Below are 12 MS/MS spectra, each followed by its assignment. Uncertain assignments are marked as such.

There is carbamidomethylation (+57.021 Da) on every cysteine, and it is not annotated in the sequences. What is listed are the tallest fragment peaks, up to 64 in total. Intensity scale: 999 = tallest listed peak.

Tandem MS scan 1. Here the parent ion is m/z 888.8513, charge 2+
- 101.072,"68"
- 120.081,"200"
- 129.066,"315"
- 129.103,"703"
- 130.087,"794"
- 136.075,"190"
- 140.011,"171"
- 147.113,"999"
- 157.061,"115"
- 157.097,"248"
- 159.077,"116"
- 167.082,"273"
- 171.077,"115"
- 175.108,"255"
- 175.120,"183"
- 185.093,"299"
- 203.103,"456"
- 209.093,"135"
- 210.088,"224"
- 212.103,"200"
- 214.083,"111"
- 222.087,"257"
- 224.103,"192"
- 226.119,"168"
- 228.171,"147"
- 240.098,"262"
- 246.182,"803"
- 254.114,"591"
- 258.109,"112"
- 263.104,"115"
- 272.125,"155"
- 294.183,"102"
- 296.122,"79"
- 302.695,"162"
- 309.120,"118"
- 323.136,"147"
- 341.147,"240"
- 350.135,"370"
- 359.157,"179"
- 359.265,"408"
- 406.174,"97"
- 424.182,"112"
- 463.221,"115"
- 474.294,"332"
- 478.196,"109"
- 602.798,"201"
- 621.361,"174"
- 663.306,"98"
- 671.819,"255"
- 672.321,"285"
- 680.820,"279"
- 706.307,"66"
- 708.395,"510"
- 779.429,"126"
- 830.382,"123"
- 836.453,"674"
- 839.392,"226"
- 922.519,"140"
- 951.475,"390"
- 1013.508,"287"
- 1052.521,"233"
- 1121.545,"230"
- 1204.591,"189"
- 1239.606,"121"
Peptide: TTS(ph)STS(ph)TDGASFDIVK (45%); TTSS(ph)TS(ph)TDGASFDIVK (25%); TTS(ph)ST(ph)STDGASFDIVK (10%); TTSST(ph)S(ph)TDGASFDIVK (5%)
Same sequence; the site is what is uncertain.
Matched peaks for the first candidate:
101.072  internal-GA-28
120.081  immonium F
129.066  internal-GA
129.103  y1-18
130.087  y1-17
147.113  y1
159.077  internal-AS
175.108  a2
185.093  b2-18
203.103  b2
228.171  y2-18
246.182  y2
263.104  internal-FD
272.125  b3-98
350.135  internal-SFD
359.157  b4-98
359.265  y3
463.221  internal-SFDI
474.294  y4
621.361  y5
708.395  y6
779.429  y7
836.453  y8
951.475  y9
1052.521  y10
1121.545  y11-98

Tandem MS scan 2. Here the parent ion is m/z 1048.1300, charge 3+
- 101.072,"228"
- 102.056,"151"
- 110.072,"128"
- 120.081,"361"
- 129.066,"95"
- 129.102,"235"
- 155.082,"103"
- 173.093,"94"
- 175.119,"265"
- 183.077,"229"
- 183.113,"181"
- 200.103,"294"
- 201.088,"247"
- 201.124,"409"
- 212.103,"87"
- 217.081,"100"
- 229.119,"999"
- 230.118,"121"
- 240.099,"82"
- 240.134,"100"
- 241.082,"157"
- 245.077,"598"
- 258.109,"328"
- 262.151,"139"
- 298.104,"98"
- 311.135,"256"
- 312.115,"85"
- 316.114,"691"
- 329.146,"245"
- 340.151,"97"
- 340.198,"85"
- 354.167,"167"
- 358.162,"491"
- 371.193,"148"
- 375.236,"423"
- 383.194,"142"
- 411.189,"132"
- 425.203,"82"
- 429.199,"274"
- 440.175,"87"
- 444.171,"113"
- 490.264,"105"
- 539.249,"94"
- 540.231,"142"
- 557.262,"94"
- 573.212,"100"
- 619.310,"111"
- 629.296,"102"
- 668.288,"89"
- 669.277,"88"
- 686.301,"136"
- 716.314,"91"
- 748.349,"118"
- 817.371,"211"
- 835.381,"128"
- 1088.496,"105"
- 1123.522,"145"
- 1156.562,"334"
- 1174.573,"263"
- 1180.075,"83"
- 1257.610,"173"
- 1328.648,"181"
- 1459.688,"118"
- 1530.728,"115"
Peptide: LDEAQELADEAESLAMAT(ph)PNKSEEDLSR (95%)
Modifications: phosphorylation on T18; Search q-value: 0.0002; Order not fixed by the main ion series: L1-D2, L7-T18, P19-K21
Matched peaks:
101.072  immonium Q
102.056  immonium E
173.093  internal-EA-28
175.119  y1
183.077  internal-EA-18
200.103  internal-AQ
201.088  internal-EA
201.124  a2
212.103  internal-PN
217.081  internal-ES
229.119  b2
240.099  internal-QE-18
245.077  internal-DE
258.109  internal-QE
262.151  y2
298.104  internal-DEA-18
311.135  internal-EAQ-18
316.114  internal-DEA
329.146  internal-EAQ
340.151  b3-18
340.198  internal-PNK
358.162  b3
371.193  internal-QEL
375.236  y3
411.189  b4-18
429.199  b4
444.171  internal-DEAQ
490.264  y4
539.249  b5-18
540.231  b5-17
557.262  b5
619.310  y5
668.288  b6-18
669.277  b6-17
686.301  b6
748.349  y6
817.371  y7-18
835.381  y7
1123.522  y21-98^2+
1156.562  y10-18
1174.573  y10
1257.610  y11-98
1328.648  y12-98
1459.688  y13-98
1530.728  y14-98

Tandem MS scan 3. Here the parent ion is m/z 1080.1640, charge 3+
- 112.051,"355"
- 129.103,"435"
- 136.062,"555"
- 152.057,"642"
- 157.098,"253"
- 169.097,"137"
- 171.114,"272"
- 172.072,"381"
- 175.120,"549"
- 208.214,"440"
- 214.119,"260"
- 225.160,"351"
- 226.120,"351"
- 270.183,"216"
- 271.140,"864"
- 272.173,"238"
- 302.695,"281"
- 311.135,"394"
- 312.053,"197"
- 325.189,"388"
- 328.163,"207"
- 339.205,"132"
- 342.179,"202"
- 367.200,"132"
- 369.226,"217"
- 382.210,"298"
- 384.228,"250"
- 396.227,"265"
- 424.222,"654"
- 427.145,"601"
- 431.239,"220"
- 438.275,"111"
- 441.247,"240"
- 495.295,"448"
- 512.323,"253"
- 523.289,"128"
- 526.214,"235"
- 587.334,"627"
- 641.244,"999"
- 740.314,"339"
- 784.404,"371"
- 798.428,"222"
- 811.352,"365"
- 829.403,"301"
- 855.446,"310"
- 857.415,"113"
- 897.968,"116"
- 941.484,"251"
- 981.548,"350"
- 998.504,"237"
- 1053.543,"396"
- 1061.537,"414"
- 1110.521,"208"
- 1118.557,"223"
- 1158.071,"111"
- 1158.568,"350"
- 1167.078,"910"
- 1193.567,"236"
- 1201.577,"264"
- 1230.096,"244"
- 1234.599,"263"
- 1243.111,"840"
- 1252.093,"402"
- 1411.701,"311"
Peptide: LGVNGVTS(ph)PNGS(ph)NSNLRPSSSPTGPNGVQAGR (90%); LGVNGVT(ph)SPNGS(ph)NSNLRPSSSPTGPNGVQAGR (10%)
Same sequence; the site is what is uncertain.
Modifications: phosphorylation on S8 and phosphorylation on S12; Order not fixed by the main ion series: L1-G2, V6-N10, G11-S12, N15-L16, P18-S21, P22-T23, P25-N26, G27-V28, Q29-G31
Matched peaks for the first candidate:
171.114  b2
175.120  y1
270.183  b3
271.140  internal-GVN
328.163  internal-GVNG
367.200  b4-17
384.228  b4
424.222  b5-17
431.239  y4
441.247  b5
523.289  b6-17
587.334  y6
784.404  y16^2+
798.428  y8
855.446  y9
897.968  y18^2+
941.484  y19^2+
998.504  y20^2+
1053.543  y11
1061.537  y22-98^2+
1110.521  y22^2+
1118.557  y23-98^2+
1167.078  y24-98^2+
1411.701  y15

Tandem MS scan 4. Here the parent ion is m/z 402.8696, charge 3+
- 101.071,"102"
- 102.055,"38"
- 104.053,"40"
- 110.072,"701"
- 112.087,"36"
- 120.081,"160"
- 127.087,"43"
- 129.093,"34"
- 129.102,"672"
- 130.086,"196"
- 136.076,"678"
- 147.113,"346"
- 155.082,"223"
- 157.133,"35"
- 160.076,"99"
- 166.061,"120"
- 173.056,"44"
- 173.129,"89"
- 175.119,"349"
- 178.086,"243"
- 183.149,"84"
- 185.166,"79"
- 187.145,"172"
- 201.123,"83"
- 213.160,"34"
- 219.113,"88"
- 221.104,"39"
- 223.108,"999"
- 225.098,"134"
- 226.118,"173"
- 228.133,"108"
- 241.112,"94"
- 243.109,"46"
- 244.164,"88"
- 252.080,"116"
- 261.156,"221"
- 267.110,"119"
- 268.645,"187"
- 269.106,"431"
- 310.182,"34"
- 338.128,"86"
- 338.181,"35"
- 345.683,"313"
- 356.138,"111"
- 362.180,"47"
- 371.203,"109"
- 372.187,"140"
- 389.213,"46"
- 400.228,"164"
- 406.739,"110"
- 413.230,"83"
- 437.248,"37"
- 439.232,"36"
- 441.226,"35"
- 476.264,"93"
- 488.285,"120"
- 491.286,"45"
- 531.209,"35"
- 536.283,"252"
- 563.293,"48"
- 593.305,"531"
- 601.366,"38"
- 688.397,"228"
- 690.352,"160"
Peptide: SYMHSIVQNK (99%)
Modifications: none; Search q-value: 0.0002; Order not fixed by the main ion series: S1-M3
Matched peaks:
101.071  immonium Q
104.053  immonium M
110.072  immonium H
129.102  y1-18
130.086  y1-17
136.076  immonium Y
147.113  y1
223.108  a2
261.156  y2
338.128  internal-MHS-18
338.181  internal-HSI
356.138  internal-MHS
371.203  y3-18
372.187  y3-17
389.213  y3
413.230  y7^2+
437.248  internal-HSIV
488.285  y4
601.366  y5
688.397  y6

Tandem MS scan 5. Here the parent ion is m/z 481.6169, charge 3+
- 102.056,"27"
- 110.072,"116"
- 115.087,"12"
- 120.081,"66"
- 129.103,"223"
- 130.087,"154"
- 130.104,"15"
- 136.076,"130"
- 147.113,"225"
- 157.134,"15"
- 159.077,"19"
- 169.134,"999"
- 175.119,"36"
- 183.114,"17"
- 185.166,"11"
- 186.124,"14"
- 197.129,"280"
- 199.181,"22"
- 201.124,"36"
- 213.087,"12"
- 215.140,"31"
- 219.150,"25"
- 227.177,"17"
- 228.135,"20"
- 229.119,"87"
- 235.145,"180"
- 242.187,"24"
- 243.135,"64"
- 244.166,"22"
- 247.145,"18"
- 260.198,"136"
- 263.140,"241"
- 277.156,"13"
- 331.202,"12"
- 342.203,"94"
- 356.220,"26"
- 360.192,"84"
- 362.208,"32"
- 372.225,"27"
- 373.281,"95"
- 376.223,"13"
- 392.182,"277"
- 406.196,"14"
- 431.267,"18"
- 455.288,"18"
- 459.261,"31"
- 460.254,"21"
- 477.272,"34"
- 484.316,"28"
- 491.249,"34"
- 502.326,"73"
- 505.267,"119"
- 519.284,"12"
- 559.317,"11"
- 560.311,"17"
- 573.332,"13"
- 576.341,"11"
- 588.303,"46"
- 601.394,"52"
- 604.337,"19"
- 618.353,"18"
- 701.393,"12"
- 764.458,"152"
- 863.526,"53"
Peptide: LNVFVLEQKPGAK (90%)
Modifications: none; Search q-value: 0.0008; Order not fixed by the main ion series: L1-N2, V3-V5, L6-K9, P10-A12
Matched peaks:
102.056  immonium E
120.081  immonium F
129.103  y1-18
130.087  y1-17
147.113  y1
201.124  y2-17
228.135  b2
372.225  y4
573.332  b5
604.337  b11-18^2+

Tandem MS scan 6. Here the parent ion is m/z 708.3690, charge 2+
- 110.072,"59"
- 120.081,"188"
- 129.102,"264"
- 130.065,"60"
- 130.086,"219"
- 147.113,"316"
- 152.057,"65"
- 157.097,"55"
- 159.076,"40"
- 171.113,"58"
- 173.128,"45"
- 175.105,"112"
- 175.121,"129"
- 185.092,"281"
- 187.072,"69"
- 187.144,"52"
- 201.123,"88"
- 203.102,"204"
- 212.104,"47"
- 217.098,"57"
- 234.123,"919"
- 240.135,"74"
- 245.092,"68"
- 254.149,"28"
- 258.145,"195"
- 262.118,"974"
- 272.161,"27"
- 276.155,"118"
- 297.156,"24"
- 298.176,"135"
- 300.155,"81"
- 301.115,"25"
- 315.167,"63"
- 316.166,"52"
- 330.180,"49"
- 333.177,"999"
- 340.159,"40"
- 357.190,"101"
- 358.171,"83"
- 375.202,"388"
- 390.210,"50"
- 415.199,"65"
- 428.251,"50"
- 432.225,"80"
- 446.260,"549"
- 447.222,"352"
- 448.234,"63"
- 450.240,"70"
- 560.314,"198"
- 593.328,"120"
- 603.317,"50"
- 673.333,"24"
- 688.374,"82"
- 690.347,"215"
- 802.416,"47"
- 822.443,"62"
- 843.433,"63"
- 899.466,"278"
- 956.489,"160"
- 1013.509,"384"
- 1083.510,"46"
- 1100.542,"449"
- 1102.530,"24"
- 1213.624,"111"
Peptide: TTLSGGPNQIGSGAR (99%)
Modifications: none; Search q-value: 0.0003; Order not fixed by the main ion series: I10-G11, S12-A14
Matched peaks:
175.105  a2
175.121  y1
185.092  b2-18
203.102  b2
212.104  internal-GGP
240.135  internal-LSG-18
258.145  internal-LSG
298.176  b3-18
315.167  internal-LSGG
340.159  internal-PNQ
390.210  y4
450.240  y9^2+
560.314  y6
688.374  y7
802.416  y8
899.466  y9
956.489  y10
1013.509  y11
1083.510  y12-17
1100.542  y12
1213.624  y13

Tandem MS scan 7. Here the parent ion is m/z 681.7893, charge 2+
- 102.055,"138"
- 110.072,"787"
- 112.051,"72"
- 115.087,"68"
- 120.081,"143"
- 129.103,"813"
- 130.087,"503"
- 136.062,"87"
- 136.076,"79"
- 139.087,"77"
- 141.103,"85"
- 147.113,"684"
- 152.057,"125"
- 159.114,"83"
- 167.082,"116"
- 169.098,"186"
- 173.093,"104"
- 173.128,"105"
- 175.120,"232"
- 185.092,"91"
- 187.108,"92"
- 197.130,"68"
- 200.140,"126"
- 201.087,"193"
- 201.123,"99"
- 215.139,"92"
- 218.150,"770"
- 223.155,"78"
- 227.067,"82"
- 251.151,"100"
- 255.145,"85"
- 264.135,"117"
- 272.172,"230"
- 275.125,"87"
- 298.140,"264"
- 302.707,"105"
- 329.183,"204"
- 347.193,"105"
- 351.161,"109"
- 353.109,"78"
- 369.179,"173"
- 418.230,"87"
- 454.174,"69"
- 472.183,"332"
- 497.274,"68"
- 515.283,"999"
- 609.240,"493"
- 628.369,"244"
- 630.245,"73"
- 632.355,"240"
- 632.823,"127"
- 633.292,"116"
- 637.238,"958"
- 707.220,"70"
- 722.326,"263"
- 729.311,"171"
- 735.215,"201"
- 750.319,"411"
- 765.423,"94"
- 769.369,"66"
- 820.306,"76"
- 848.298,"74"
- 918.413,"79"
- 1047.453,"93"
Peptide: (pyro)-QDGS(ph)FHIPAEAK (99%)
Modifications: cyclisation to pyroglutamate on the N-terminus and phosphorylation on S4; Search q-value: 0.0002; Order not fixed by the main ion series: Q1-D2, G3-F5
Matched peaks:
102.055  immonium E
110.072  immonium H
120.081  immonium F
129.103  y1-18
130.087  y1-17
141.103  internal-PA-28
147.113  y1
169.098  internal-PA
173.093  internal-AE-28
200.140  y2-18
201.087  internal-AE
201.123  y2-17
218.150  y2
223.155  internal-HI-28
227.067  b2
251.151  internal-HI
298.140  internal-PAE
329.183  y3-18
347.193  y3
353.109  b4-98
369.179  internal-PAEA
418.230  y4
497.274  y5-18
515.283  y5
628.369  y6
637.238  b6-98
707.220  a6
735.215  b6
750.319  b7-98
765.423  y7
820.306  a7
848.298  b7
918.413  b9-98
1047.453  b10-98

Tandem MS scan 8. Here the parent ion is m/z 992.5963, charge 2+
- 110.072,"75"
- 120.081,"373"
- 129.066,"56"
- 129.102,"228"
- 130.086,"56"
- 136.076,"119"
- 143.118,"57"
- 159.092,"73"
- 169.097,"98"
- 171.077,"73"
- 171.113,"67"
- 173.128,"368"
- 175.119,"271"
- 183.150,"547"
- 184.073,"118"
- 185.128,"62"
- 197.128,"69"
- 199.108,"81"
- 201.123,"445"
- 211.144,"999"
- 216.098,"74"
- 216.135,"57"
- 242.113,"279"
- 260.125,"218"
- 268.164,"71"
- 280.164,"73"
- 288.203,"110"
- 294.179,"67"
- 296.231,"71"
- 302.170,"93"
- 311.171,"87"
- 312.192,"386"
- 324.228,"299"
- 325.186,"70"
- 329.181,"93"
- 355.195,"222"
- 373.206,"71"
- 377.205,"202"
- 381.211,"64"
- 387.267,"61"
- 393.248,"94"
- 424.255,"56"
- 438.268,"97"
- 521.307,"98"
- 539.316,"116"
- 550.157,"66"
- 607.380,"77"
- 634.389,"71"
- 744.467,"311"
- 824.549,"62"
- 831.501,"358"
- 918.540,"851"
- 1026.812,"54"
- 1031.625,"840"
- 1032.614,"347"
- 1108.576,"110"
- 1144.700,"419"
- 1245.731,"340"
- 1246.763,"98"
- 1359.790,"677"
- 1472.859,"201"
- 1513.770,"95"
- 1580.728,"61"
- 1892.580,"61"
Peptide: SITPLINTLLSSPLFVLR (99%)
Modifications: none; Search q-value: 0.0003; Order not fixed by the main ion series: S1-I2, P4-L5, P13-F15
Matched peaks:
120.081  immonium F
171.113  internal-TP-28
173.128  a2
175.119  y1
183.150  internal-PL-28
199.108  internal-TP
201.123  b2
211.144  internal-PL
216.098  internal-NT
288.203  y2
294.179  internal-ITP-18
302.170  b3
311.171  internal-INT-18
312.192  internal-ITP
324.228  internal-PLI
329.181  internal-INT
381.211  b4-18
387.267  y3
438.268  internal-PLIN
539.316  internal-PLINT
607.380  b6-18
744.467  y6
831.501  y7
918.540  y8
1031.625  y9
1144.700  y10
1245.731  y11
1359.790  y12
1472.859  y13

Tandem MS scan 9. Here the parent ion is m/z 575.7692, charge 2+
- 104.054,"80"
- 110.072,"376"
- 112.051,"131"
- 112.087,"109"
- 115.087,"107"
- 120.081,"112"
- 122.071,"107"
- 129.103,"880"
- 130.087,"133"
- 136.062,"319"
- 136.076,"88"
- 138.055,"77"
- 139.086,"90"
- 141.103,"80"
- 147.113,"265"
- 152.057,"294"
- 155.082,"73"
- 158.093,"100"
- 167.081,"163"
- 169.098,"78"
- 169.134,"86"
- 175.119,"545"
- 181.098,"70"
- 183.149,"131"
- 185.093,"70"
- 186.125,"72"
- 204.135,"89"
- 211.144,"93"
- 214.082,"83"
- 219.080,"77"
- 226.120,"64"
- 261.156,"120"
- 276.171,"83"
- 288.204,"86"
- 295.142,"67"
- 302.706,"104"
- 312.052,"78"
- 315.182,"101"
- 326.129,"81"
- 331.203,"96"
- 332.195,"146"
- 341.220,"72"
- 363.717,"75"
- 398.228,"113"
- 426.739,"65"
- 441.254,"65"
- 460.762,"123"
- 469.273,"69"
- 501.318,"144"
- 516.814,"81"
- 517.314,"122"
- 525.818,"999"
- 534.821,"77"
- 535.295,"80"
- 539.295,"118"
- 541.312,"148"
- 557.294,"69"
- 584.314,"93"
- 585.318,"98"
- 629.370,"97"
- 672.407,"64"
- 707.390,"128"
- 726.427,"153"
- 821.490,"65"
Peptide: (ac)-ASGS(ph)PQNVIR (90%)
Modifications: acetylation on the N-terminus and phosphorylation on S4; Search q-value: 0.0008; Order not fixed by the main ion series: A1-S4, N7-V8
Matched peaks:
112.087  immonium R-17
158.093  y1-17
175.119  y1
288.204  y2
363.717  y6^2+
398.228  y7-98^2+
426.739  y8-98^2+
501.318  y4
629.370  y5
726.427  y6

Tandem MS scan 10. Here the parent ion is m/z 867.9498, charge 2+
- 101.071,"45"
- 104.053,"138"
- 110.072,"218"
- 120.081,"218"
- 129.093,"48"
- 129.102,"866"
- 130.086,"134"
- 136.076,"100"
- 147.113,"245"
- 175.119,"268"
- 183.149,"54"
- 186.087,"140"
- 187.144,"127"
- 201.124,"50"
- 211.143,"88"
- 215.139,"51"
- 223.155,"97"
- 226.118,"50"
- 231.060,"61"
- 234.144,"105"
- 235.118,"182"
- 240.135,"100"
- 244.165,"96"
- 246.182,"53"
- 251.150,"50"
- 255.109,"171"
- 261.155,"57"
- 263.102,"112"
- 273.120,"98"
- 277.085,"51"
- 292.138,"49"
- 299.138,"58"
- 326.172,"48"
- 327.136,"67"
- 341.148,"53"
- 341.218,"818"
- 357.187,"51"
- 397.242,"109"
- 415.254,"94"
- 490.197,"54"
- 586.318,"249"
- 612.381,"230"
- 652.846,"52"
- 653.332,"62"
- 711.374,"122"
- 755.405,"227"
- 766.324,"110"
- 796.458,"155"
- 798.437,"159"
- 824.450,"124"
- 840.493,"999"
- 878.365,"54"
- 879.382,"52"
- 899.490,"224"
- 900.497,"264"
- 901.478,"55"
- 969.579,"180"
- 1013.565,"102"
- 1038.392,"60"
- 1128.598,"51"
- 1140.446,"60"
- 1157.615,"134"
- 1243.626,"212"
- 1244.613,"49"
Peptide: GQSAPHGMPLQTGLNVK (90%)
Modifications: none; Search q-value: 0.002; Order not fixed by the main ion series: G1-Q2, A4-H6, G7-M8, P9-N15
Matched peaks:
101.071  immonium Q
104.053  immonium M
110.072  immonium H
129.102  y1-18
130.086  y1-17
147.113  y1
186.087  b2
246.182  y2
255.109  b3-18
273.120  b3
327.136  b4-17
766.324  b8
969.579  y9
1157.615  y11

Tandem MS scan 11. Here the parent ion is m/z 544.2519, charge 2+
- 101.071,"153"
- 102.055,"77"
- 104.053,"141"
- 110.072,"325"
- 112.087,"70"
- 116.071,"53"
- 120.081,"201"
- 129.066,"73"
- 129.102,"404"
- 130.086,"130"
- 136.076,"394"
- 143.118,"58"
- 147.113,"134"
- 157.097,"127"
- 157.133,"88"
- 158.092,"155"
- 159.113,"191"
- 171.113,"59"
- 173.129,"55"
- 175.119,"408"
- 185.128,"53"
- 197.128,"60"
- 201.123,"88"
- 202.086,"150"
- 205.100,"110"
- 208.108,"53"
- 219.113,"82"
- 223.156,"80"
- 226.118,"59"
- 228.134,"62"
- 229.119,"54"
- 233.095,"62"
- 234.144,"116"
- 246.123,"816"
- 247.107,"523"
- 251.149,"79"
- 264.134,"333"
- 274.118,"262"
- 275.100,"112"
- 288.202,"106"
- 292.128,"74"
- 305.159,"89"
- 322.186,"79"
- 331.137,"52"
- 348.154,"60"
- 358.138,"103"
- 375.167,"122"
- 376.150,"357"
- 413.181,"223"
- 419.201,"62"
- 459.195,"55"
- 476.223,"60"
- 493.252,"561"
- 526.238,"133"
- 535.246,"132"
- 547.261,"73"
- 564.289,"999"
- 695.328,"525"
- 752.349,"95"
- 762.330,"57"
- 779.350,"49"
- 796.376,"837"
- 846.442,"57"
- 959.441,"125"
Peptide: QYTMAGNFR (99%)
Modifications: none; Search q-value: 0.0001; Order not fixed by the main ion series: G6-N7
Matched peaks:
101.071  a1
104.053  immonium M
112.087  immonium R-17
120.081  immonium F
129.066  internal-AG
136.076  immonium Y
158.092  y1-17
175.119  y1
205.100  internal-TM-28
233.095  internal-TM
264.134  a2
274.118  b2-18
275.100  b2-17
292.128  b2
305.159  y2-17
322.186  y2
375.167  b3-18
376.150  b3-17
419.201  y3-17
476.223  y4-17
493.252  y4
535.246  p-18^2+
547.261  y5-17
564.289  y5
695.328  y6
779.350  y7-17
796.376  y7
959.441  y8

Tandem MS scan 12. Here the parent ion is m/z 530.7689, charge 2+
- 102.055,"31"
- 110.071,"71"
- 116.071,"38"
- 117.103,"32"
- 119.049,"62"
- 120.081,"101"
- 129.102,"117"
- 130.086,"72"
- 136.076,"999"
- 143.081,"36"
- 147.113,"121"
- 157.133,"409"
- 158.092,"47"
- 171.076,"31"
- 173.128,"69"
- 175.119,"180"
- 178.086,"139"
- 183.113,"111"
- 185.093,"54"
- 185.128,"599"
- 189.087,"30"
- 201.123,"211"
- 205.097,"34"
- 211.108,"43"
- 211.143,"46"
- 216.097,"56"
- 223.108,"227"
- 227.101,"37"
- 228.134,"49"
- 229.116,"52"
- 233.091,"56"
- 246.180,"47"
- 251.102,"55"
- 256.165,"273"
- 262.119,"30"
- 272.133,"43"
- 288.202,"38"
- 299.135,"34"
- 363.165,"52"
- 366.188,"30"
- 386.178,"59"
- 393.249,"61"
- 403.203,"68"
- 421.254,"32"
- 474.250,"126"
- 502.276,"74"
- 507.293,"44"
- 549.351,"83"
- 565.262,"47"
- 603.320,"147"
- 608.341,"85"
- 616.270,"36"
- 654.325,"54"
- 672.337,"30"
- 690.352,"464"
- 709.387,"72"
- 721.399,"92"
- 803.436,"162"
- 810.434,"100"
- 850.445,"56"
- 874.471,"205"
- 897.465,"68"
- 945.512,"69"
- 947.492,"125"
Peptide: YSTTTNFVK (99%)
Modifications: none; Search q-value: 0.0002; Order not fixed by the main ion series: none
Matched peaks:
120.081  immonium F
129.102  y1-18
130.086  y1-17
136.076  immonium Y
147.113  y1
223.108  a2
233.091  b2-18
246.180  y2
251.102  b2
363.165  internal-TNF
393.249  y3
507.293  y4
608.341  y5
709.387  y6
810.434  y7
897.465  y8

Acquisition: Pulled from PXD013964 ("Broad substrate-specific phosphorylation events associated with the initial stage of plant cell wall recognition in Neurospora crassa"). This one is from Neurospora crassa. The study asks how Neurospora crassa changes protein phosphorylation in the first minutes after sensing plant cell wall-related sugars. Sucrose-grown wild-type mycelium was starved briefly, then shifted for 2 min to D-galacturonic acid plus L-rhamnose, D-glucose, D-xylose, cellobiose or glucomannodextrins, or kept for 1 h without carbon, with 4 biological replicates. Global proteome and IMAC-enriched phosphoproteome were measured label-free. The sample was digested using trypsin. Recorded on Q Exactive.